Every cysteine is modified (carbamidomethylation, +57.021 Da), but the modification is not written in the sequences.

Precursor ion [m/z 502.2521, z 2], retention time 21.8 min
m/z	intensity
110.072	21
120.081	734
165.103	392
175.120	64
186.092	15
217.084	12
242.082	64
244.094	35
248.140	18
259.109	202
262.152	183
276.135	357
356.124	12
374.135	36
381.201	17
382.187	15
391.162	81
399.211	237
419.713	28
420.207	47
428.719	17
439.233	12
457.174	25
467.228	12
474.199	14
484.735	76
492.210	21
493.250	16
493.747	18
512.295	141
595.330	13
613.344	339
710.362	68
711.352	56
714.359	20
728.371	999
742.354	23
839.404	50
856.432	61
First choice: FQDTLHSR
Match probability: 0.99
PTMs: none
Calculated mass: 1002.4883 Da
Error: +1.3 ppm
Intensity explained: 86%
Bonds covered: 7 of 7
Protein: Bone morphogenetic protein 1 (BMP1, P13497)
Organism: Homo sapiens
Measured neutral mass: 1002.490 Da
Residues the ladder does not order: none
Marked peaks:
| m/z | ion |
|---|---|
| 175.120 | y1 |
| 262.152 | y2 |
| 399.211 | y3 |
| 512.295 | y4 |
| 613.344 | y5 |
| 728.371 | y6 |
| 856.432 | y7 |
| 428.719 | y7^2 |
| 276.135 | b2 |
| 391.162 | b3 |
| 492.210 | b4 |
| 742.354 | b6 |
| 381.201 | y3-H2O |
| 382.187 | y3-NH3 |
| 595.330 | y5-H2O |
| 710.362 | y6-H2O |
| 839.404 | y7-NH3 |
| 419.713 | y7-H2O^2 |
| 420.207 | y7-NH3^2 |
| 259.109 | b2-NH3 |
| 374.135 | b3-NH3 |
| 474.199 | b4-H2O |
| 248.140 | a2 |
| 714.359 | a6 |
| 493.250 | precursor-H2O^2 |
| 217.084 | int. DT |
| 244.094 | int. QD |
| 439.233 | int. TLHS |
| 467.228 | int. DTLH |
| 110.072 | imm(H) |
| 120.081 | imm(F) |
| 493.747 | precursor-H2O^2 M+1 |

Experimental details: The sample was taken from Homo sapiens. Cleavage enzyme: trypsin. MS/MS fragmentation: HCD.